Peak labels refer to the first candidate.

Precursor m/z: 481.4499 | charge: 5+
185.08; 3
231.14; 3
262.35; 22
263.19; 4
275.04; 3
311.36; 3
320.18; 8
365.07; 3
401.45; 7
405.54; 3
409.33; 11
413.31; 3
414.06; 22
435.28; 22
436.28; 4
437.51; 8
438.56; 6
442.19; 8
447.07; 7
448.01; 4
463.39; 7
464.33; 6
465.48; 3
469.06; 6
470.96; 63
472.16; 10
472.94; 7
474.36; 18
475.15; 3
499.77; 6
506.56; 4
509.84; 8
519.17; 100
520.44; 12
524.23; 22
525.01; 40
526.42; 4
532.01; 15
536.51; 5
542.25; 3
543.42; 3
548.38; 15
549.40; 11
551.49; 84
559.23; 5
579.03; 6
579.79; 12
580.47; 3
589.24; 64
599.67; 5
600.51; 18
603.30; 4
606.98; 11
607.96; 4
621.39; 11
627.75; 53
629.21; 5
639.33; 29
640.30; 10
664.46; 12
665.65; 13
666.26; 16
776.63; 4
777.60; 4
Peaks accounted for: 262.35 [y2+], 409.33 [y3+], 442.19 [b4+], 519.17 [b13+++], 524.23 [y4+], 551.49 [b14+++], 589.24 [b15+++], 621.39 [y5-H2O+], 627.75 [b16+++], 639.33 [y5+], 640.30 [y5+ M+1]
Best hit: TKPDHTYEIIKDLPIDDFSR
Probability: 98%
Formula: C108H167N27O35; Monoisotopic mass: 2402.2118 Da; Backbone bonds with an ion: 7 of 19; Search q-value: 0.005; Precursor neutral mass: 2402.213 Da

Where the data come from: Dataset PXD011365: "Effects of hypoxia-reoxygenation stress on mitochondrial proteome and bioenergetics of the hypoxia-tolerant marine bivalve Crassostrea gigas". The sample is from Magallana gigas. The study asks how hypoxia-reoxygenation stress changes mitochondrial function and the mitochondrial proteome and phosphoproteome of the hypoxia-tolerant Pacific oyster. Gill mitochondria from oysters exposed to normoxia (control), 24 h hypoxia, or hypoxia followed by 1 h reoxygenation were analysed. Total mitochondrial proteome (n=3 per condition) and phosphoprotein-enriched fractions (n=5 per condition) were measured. Recorded for this sample: material: gill mitochondria; extract: phosphoprotein-enriched mitochondrial proteins. The peptides result from digestion with trypsin. Fragment masses are of low resolution, good to about 0.5 m/z.